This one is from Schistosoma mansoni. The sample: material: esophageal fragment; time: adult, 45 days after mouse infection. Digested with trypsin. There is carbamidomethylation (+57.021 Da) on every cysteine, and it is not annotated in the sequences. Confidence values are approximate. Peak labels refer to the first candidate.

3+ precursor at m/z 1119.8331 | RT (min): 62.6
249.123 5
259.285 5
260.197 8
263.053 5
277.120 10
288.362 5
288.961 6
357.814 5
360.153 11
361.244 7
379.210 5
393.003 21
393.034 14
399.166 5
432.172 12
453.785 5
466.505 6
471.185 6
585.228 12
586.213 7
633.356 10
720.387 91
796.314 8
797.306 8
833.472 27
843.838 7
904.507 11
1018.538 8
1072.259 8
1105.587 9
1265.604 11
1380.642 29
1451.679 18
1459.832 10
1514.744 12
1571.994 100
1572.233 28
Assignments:
260.197 → y2
361.244 → y3
633.356 → y6
720.387 → y7
833.472 → y8
904.507 → y9
1105.587 → y11
1265.604 → y12
1380.642 → y13
1451.679 → y14
432.172 → b4
471.185 → b5-H2O
585.228 → b6-H2O
586.213 → b6-NH3
796.314 → b8-H2O
797.306 → b8-NH3
249.123 → int. EF-CO
277.120 → int. EF
360.153 → int. SSNA
Best candidate: DTNTGNPNPSMTVEFETAADCSNAISSNATLK (fairly high)
Precursor mass error: +0.1 ppm | Protein: RRM domain-containing protein (A0A5K4EZF5) | Protein positions: 473-504 | Protein's organism: Schistosoma mansoni | Measured neutral mass: 3356.477 Da | Residues whose order the peaks leave open: D1-T4, G5-A18, S22-N23, S27-A29, L31-K32